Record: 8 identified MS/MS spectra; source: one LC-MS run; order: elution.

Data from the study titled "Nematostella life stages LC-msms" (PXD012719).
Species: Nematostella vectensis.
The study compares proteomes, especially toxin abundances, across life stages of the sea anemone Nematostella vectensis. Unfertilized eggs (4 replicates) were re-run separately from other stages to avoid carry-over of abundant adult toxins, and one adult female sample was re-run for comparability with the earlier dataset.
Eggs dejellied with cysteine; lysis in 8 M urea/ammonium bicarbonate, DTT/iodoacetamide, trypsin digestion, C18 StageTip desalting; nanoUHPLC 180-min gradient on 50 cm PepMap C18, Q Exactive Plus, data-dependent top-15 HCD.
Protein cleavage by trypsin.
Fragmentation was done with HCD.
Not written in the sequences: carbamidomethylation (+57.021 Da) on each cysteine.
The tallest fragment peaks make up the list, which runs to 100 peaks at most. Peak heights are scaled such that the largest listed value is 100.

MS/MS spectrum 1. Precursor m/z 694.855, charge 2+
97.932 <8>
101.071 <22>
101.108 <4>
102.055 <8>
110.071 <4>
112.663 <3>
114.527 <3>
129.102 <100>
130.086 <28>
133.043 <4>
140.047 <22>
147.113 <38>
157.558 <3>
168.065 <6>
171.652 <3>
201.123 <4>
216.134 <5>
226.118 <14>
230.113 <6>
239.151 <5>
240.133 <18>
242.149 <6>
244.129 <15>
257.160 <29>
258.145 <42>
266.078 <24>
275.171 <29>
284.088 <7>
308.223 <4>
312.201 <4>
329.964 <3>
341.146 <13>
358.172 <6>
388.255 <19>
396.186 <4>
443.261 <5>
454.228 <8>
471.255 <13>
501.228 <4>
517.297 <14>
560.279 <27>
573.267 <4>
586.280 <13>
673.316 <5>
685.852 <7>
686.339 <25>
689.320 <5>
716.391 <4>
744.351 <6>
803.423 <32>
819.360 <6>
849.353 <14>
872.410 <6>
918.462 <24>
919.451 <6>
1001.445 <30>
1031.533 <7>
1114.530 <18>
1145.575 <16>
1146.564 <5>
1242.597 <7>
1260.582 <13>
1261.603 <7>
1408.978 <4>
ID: QREEEISELQK (90%)
Molecular formula: C57H97N17O23
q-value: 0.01
What each peak is: 147.113: y1+ | 275.171: y2+ | 388.255: y3+ | 517.297: y4+ | 872.410: b7+ | 1001.445: b8+ | 501.228: b8++ | 1114.530: b9+ | 1242.597: b10+ | 129.102: y1-H2O+ | 130.086: y1-NH3+ | 257.160: y2-H2O+ | 258.145: y2-NH3+ | 101.071: a1+ | 685.852: precursor-H2O++ | 686.339: precursor-NH3++ | 101.108: immonium K | 102.055: immonium E

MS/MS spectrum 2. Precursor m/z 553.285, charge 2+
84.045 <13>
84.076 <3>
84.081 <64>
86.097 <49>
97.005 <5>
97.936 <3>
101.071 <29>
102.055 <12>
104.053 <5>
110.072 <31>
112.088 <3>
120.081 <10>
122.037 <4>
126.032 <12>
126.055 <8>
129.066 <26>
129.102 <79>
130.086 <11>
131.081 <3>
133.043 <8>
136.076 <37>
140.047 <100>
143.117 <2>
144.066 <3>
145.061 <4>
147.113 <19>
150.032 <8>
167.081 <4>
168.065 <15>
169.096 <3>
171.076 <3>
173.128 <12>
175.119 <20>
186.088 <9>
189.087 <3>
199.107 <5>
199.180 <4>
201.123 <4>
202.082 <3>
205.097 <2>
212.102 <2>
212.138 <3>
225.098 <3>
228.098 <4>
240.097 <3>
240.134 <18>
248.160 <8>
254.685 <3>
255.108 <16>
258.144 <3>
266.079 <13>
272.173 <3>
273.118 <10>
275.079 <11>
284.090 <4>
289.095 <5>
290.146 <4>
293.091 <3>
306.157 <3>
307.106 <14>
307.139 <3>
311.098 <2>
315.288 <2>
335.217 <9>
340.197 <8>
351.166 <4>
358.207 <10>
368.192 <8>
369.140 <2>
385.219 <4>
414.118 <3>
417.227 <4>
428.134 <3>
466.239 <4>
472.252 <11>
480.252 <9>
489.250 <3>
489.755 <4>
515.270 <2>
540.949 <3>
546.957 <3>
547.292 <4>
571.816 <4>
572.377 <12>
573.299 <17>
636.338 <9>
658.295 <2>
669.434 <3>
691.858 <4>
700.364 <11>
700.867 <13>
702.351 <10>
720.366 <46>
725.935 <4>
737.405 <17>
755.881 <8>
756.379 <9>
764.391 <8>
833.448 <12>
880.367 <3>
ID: GAGSIFTSHTK (99%)
Molecular formula: C48H76N14O16
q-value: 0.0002
What each peak is: 147.113: y1+ | 248.160: y2+ | 385.219: y3+ | 472.252: y4+ | 573.299: y5+ | 720.366: y6+ | 833.448: y7+ | 417.227: y7++ | 489.250: y9++ | 129.066: b2+ | 186.088: b3+ | 273.118: b4+ | 129.102: y1-H2O+ | 130.086: y1-NH3+ | 702.351: y6-H2O+ | 480.252: y9-H2O++ | 255.108: b4-H2O+ | 368.192: b5-H2O+ | 101.071: a2+ | 240.134: int. GSI-H2O | 258.144: int. GSI | 84.081: immonium K-NH3 | 86.097: immonium L/I | 110.072: immonium H | 120.081: immonium F

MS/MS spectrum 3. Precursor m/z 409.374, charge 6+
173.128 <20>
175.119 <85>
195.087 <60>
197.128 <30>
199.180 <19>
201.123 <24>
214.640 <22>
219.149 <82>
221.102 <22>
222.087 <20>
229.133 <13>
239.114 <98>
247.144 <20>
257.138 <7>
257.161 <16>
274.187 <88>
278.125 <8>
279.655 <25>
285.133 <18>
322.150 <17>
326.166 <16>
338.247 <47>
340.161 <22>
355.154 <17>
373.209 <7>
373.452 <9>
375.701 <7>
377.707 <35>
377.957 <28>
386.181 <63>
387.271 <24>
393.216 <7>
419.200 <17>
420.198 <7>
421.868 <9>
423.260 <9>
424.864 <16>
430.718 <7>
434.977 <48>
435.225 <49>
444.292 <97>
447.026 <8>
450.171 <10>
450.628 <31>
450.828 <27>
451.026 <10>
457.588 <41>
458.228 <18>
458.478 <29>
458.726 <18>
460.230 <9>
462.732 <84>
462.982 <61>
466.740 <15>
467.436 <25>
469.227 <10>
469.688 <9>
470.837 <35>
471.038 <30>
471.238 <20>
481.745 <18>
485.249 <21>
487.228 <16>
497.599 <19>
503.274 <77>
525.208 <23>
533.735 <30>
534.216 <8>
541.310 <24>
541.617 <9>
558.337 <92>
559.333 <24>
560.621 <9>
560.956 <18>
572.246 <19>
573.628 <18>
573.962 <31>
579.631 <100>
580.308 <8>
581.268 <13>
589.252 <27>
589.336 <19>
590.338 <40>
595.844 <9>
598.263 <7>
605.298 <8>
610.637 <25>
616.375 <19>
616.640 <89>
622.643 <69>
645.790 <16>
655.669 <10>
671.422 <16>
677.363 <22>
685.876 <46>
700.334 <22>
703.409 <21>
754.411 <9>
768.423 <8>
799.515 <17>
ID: TTHFVEGGDHGNREDKINGLVR (95%)
Molecular formula: C103H163N35O35
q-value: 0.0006
What each peak is: 175.119: y1+ | 274.187: y2+ | 387.271: y3+ | 444.292: y4+ | 558.337: y5+ | 671.422: y6+ | 799.515: y7+ | 685.876: y12++ | 457.588: y12+++ | 754.411: y13++ | 503.274: y13+++ | 541.617: y14+++ | 560.621: y15+++ | 579.631: y16+++ | 622.643: y17+++ | 655.669: y18+++ | 340.161: b3+ | 487.228: b4+ | 257.161: y2-NH3+ | 541.310: y5-NH3+ | 677.363: y12-NH3++ | 322.150: b3-H2O+ | 386.181: int. THF | 485.249: int. THFV | 560.956: y15+++ isotope

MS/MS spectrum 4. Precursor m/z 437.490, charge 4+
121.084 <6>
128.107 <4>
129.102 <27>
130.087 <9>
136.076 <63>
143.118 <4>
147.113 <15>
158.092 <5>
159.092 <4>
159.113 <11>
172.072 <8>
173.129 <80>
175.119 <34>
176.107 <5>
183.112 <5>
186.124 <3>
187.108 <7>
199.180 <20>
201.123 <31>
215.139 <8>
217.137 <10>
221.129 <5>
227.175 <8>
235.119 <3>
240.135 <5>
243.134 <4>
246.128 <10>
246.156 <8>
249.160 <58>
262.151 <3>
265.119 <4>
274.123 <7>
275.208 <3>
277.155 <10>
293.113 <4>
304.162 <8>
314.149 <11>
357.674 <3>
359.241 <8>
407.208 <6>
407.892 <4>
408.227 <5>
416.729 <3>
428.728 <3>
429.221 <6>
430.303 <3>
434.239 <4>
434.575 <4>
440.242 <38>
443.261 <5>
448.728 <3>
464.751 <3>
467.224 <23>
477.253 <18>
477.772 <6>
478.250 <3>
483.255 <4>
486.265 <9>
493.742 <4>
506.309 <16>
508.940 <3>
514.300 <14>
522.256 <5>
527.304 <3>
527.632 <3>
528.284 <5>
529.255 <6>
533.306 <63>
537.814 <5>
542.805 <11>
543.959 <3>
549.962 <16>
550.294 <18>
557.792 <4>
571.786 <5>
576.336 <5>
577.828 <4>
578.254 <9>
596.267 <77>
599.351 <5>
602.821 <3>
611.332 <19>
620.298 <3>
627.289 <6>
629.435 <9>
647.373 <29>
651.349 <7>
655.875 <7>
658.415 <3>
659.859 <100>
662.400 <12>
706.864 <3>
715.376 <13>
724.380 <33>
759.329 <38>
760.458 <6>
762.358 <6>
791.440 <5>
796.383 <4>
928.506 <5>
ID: VSIEPHRHEGVFIAR (99%)
Molecular formula: C78H123N25O21
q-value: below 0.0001
What each peak is: 175.119: y1+ | 246.156: y2+ | 359.241: y3+ | 506.309: y4+ | 662.400: y6+ | 791.440: y7+ | 928.506: y8+ | 464.751: y8++ | 542.805: y9++ | 611.332: y10++ | 407.892: y10+++ | 659.859: y11++ | 440.242: y11+++ | 724.380: y12++ | 483.255: y12+++ | 549.962: y14+++ | 187.108: b2+ | 571.786: b10++ | 158.092: y1-NH3+ | 602.821: y10-NH3++ | 651.349: y11-NH3++ | 715.376: y12-H2O++ | 159.113: a2+ | 408.227: y10+++ isotope | 550.294: y14+++ isotope

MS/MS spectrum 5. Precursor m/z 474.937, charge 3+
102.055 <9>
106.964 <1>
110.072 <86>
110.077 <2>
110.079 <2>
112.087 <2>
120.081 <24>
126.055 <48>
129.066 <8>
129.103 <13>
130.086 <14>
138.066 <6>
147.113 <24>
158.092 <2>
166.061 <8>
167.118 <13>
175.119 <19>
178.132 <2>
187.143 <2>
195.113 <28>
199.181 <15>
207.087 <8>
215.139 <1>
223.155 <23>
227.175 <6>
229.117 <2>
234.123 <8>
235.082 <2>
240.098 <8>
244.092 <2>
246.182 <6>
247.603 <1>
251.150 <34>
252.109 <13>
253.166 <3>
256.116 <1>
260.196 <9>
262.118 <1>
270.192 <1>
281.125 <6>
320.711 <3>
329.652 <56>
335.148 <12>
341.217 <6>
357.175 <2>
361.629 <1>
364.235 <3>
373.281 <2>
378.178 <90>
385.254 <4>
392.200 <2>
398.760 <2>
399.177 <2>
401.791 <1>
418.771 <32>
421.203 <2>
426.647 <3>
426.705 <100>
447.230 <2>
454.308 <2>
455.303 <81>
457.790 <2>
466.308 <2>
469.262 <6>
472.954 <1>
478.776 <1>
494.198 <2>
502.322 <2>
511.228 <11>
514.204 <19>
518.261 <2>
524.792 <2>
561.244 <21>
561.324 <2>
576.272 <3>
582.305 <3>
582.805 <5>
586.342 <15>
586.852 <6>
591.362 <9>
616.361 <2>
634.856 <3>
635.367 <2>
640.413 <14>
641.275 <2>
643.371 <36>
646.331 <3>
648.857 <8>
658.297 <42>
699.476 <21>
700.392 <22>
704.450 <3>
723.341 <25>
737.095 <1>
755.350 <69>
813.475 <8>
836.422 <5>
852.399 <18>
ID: HNFDLRPGVIVR (99%)
Molecular formula: C64H103N21O16
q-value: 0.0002
What each peak is: 175.119: y1+ | 640.413: y6+ | 320.711: y6++ | 398.760: y7++ | 455.303: y8++ | 586.342: y10++ | 643.371: y11++ | 252.109: b2+ | 399.177: b3+ | 514.204: b4+ | 392.200: b6++ | 158.092: y1-NH3+ | 634.856: y11-NH3++ | 235.082: b2-NH3+ | 469.262: precursor-NH3+++ | 110.072: immonium H | 112.087: immonium R-NH3 | 120.081: immonium F

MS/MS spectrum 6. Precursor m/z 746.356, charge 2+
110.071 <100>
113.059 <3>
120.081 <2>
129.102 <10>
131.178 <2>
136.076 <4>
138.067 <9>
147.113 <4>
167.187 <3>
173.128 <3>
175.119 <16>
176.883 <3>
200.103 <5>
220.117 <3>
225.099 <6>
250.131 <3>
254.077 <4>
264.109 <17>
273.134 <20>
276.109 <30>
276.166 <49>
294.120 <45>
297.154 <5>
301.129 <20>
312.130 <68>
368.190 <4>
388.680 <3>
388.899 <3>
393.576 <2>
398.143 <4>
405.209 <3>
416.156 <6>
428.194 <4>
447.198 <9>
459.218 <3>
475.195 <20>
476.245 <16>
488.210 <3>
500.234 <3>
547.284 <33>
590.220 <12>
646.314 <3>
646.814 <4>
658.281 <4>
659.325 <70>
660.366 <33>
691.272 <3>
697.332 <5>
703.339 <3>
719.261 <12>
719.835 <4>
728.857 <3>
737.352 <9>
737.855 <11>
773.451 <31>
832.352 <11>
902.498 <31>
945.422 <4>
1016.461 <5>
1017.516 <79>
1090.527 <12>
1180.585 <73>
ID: SSHYDELLAAETR (99%)
Molecular formula: C63H98N18O24
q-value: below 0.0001
What each peak is: 175.119: y1+ | 276.166: y2+ | 405.209: y3+ | 476.245: y4+ | 547.284: y5+ | 660.366: y6+ | 773.451: y7+ | 902.498: y8+ | 1017.516: y9+ | 1180.585: y10+ | 659.325: y11++ | 312.130: b3+ | 475.195: b4+ | 590.220: b5+ | 719.261: b6+ | 832.352: b7+ | 945.422: b8+ | 1016.461: b9+ | 459.218: y4-NH3+ | 294.120: b3-H2O+ | 447.198: a4+ | 691.272: a6+ | 737.352: precursor-H2O++ | 225.099: int. SH | 273.134: int. HY-CO | 301.129: int. HY | 416.156: int. HYD | 110.071: immonium H | 136.076: immonium Y | 737.855: precursor-H2O++ isotope

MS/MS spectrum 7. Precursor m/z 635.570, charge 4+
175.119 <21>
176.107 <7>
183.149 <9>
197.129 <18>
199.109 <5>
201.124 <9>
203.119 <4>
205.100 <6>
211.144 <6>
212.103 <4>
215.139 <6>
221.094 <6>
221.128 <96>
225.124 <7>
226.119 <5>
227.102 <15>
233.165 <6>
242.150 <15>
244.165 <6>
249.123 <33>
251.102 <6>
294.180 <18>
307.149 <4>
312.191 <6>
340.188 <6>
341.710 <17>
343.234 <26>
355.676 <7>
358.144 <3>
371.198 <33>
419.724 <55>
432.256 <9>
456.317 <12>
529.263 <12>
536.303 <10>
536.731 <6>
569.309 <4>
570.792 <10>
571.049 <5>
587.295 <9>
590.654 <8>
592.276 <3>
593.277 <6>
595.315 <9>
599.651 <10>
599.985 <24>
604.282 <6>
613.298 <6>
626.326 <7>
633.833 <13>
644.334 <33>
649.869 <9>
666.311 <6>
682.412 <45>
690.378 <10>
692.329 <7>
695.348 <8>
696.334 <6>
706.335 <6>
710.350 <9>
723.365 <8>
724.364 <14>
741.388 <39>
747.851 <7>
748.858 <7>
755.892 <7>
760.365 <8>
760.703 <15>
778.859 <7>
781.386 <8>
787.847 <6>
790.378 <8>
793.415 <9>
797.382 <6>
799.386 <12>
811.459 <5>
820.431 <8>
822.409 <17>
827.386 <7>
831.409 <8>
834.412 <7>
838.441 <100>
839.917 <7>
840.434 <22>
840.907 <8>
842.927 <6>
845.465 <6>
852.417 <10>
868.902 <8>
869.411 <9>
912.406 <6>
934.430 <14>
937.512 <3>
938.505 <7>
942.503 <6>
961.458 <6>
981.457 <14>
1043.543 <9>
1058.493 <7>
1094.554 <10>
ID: YGMNPHQKPAQLMTMEPELPVK (90%)
Molecular formula: C112H179N29O32S3
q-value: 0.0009
What each peak is: 343.234: y3+ | 456.317: y4+ | 682.412: y6+ | 341.710: y6++ | 811.459: y7+ | 942.503: y8+ | 1043.543: y9+ | 644.334: y11++ | 1094.554: y19++ | 221.094: b2+ | 748.858: b13++ | 799.386: b14++ | 790.378: b14-H2O++

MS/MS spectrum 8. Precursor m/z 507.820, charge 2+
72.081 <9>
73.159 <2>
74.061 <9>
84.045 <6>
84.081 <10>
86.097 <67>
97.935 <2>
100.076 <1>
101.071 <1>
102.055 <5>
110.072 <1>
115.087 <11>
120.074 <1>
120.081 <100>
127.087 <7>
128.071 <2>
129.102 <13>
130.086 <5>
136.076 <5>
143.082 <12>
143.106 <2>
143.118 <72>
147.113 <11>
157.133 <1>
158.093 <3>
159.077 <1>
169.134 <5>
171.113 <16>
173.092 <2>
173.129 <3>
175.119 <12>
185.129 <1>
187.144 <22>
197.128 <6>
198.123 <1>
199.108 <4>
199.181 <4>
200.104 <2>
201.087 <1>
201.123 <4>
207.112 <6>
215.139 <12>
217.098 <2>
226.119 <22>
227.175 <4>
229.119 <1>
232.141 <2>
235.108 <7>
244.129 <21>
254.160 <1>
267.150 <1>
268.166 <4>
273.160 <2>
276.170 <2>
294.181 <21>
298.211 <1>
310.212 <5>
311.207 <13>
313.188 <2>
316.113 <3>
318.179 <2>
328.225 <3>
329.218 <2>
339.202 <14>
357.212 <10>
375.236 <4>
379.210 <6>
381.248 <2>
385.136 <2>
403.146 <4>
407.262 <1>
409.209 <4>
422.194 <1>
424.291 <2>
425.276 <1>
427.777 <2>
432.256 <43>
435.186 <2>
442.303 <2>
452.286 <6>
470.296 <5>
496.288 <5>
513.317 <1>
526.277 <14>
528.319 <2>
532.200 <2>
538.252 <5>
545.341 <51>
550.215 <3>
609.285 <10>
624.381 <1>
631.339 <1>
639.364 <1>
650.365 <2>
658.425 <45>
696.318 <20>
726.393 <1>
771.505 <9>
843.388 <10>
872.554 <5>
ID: AATLLIGSLR (99%)
Molecular formula: C45H83N13O13
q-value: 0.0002
What each peak is: 175.119: y1+ | 375.236: y3+ | 432.256: y4+ | 545.341: y5+ | 658.425: y6+ | 771.505: y7+ | 872.554: y8+ | 143.082: b2+ | 244.129: b3+ | 357.212: b4+ | 470.296: b5+ | 158.093: y1-NH3+ | 528.319: y5-NH3+ | 427.777: y8-H2O++ | 226.119: b3-H2O+ | 339.202: b4-H2O+ | 452.286: b5-H2O+ | 115.087: a2+ | 329.218: a4+ | 442.303: a5+ | 310.212: int. TLL-H2O | 328.225: int. TLL | 74.061: immonium T | 86.097: immonium L/I
Likely interfering peptide: GLFSAEDFK (2+), giving 147.113: y1+ | 171.113: b2+ | 294.181: y2+ | 318.179: b3+ | 409.209: y3+ | 538.252: y4+ | 609.285: y5+ | 696.318: y6+ | 843.388: y7+